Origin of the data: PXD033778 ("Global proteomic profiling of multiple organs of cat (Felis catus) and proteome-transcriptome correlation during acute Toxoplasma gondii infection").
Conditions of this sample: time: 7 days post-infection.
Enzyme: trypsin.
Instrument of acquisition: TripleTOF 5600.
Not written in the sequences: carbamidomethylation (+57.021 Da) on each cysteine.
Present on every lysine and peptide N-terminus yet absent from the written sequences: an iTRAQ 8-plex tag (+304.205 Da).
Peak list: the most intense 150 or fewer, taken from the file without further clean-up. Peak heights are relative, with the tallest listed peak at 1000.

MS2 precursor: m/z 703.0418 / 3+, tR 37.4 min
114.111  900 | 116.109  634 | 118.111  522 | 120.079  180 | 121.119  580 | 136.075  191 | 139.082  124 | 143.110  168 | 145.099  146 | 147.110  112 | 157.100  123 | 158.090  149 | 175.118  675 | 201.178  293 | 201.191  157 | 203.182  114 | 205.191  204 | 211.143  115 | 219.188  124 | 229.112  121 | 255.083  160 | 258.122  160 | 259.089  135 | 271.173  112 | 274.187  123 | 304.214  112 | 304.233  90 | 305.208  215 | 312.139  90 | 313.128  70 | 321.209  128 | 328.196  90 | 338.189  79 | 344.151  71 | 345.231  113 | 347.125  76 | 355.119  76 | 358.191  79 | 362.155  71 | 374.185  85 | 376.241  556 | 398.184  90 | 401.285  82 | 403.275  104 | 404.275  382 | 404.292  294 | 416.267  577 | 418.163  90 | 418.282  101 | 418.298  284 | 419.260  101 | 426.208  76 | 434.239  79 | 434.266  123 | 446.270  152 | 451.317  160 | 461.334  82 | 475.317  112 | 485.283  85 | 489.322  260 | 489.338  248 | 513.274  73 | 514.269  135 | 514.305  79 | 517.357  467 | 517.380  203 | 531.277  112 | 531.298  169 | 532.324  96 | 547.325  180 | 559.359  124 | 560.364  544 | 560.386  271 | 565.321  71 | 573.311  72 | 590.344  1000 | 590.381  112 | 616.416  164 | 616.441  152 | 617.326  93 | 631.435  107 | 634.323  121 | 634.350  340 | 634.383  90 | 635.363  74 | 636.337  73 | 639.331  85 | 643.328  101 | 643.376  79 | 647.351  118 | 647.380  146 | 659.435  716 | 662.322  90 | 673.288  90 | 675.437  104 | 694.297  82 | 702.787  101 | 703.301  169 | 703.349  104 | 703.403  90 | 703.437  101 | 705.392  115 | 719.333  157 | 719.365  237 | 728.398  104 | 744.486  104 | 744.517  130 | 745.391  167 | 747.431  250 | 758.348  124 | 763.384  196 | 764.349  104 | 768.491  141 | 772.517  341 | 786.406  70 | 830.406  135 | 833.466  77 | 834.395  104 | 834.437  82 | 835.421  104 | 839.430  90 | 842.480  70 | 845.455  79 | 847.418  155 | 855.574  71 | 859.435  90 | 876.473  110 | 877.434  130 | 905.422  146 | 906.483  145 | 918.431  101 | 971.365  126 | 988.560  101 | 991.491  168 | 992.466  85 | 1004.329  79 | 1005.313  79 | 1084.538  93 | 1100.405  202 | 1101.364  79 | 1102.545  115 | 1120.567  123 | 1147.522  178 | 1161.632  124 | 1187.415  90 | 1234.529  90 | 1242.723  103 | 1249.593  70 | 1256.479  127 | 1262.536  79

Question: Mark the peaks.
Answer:
ion	m/z
y1	175.118
y4	446.270
y5	547.325
y6	634.350
y7	747.431
y8	876.473
y9	991.491
y10	1120.567
y11	1249.593
b1	404.275
b2	517.357
b3	616.441
b4	744.486
y1-NH3	158.090
y6-NH3	617.326
y8-NH3	859.435
y10-H2O	1102.545
reporter ion	114.111
reporter ion	116.109
reporter ion	118.111
reporter ion	121.119

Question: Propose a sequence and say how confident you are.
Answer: VLVQNEEDEISTAVTR - 99%

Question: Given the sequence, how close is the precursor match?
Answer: A theoretical m/z of 703.0443 puts the error at -3.6 ppm.

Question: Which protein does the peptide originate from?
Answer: Dedicator of cytokinesis 10 (DOCK10, A0ABI7YZS3), residues 946 to 961.